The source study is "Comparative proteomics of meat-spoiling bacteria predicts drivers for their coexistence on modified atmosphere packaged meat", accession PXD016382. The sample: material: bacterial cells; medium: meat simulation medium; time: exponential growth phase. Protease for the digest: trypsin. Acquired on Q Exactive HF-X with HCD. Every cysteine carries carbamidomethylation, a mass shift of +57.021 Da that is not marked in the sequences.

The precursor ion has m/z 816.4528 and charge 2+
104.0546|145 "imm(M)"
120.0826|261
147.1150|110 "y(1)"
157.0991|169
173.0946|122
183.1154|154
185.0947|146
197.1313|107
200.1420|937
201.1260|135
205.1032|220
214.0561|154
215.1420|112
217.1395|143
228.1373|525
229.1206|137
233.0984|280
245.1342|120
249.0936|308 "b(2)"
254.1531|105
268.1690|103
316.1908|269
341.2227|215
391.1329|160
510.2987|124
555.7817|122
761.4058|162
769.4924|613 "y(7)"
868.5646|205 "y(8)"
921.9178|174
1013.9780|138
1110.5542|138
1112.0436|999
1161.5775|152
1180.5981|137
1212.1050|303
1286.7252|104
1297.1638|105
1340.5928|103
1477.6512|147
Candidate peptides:
1. TM(ox)IDTWVPVIEAIK (fairly confident)
Modified residues: oxidation on M2; Chemical formula: C75H122N16O22S; Error: +16.5 ppm; Bonds covered: 4 of 13; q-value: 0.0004; From protein: phosphoenolpyruvate--glycerone phosphotransferase (dhaL, A0AAW9K7H3); Protein positions: 122-135; Protein's organism: Carnobacterium maltaromaticum; Measured neutral mass: 1630.891 Da; Residues whose order the peaks leave open: T1-M2, I3-W6, P8-I13